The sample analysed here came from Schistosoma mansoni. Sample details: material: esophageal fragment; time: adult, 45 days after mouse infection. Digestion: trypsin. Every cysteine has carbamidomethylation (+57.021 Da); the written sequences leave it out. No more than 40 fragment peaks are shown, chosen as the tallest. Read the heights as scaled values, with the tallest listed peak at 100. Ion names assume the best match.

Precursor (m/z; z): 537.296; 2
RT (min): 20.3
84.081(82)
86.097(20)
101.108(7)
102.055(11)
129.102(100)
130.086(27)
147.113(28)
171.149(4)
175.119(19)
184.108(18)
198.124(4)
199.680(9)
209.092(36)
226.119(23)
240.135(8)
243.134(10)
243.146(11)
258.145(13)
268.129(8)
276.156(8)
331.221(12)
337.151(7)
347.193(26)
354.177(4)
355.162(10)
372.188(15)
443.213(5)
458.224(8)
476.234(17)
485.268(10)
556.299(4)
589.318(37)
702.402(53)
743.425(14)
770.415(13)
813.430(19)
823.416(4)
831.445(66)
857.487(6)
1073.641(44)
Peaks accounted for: 129.102 -> y1-H2O | 84.081 -> imm. K-NH3 | 831.445 -> y7 | 702.402 -> y6 | 589.318 -> y5 | 147.113 -> y1 | 130.086 -> y1-NH3 | 347.193 -> y3 | 226.119 -> b2-NH3 | 86.097 -> imm. L/I | 813.430 -> y7-H2O | 476.234 -> y4 | 372.188 -> b3 | 258.145 -> y2-H2O | 243.146 -> b2 | 102.055 -> imm. E | 355.162 -> b3-NH3 | 485.268 -> b4 | 243.134 -> int EI | 276.156 -> y2 | 458.224 -> y4-H2O | 101.108 -> imm. K | 443.213 -> int IEAE | 354.177 -> b3-H2O
Suggested sequence: NKEIIEAEK (confidence 0.99)
Chemical formula: C46H80N12O17
Bonds covered: 7 of 8
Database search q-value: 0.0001
Source protein: Putative programmed cell death 6-interacting protein (A0A3Q0KIV9)
Observed mass: 1072.577 Da